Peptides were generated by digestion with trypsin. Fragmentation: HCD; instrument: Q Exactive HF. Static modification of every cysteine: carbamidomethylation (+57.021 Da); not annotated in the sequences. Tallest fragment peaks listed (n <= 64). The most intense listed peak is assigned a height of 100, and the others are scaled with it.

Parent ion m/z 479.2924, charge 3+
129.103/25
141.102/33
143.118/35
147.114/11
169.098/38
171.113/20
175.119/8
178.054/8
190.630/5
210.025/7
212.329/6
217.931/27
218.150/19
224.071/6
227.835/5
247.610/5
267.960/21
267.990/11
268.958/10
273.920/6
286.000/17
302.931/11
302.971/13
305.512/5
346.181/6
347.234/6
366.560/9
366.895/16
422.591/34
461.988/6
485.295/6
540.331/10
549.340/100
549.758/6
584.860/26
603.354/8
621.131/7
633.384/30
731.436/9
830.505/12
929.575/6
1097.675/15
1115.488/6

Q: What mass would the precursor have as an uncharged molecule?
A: A neutral mass of 1434.855 Da follows from (m/z − 1.00728) × 3.

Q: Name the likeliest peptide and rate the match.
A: {"VAPAPAVVKKQEAK": "99%"}

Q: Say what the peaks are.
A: y(10)++ at 549.340 | int AP at 169.098 | a(2) at 143.118 | y(12)+++ at 422.591 | int AP-CO at 141.102 | y(12)++ at 633.384 | y(11)++ at 584.860 | y(1)-H2O at 129.103 | b(2) at 171.113 | y(2) at 218.150 | y(10) at 1097.675 | y(7) at 830.505 | y(1) at 147.114 | y(10)-H2O++ at 540.331 | y(6) at 731.436 | y(5) at 603.354 | y(8) at 929.575